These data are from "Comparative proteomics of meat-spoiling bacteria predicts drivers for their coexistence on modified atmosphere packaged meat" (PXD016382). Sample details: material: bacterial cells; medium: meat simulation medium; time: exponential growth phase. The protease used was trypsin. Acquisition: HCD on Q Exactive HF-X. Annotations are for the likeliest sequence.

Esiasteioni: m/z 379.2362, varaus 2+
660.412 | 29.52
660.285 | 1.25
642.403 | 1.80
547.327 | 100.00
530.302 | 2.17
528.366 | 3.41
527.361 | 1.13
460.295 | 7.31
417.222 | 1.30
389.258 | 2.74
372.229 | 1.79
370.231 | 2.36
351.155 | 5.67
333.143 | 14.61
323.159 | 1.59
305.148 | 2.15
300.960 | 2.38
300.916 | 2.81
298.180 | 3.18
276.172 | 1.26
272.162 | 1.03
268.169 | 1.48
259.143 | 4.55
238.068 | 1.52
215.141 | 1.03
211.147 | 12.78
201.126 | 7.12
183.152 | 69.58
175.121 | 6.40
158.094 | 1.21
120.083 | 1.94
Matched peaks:
175.121	y1 +R
276.172	y2 +T
389.258	y3 +L
460.295	y4 +A
547.327	y5 +S
660.412	y6 +I
211.147	b2 +PI
298.180	b3 +S
158.094	y1-17
259.143	y2-17
372.229	y3-17
530.302	y5-17
642.403	y6-18
183.152	a2
370.231	precursor-18^2+
201.126	internal IS
215.141	internal LT
272.162	internal ISA
Candidate: PISALTR
P(correct): 0.99
Modifications: none
Calculated mass: 756.4494 Da
Precursor error: +11.2 ppm
Explained intensity: 86%
Backbone bonds with an ion: 6 of 6
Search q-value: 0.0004
Measured neutral mass: 756.458 Da
Specificity: one end was not made by the enzyme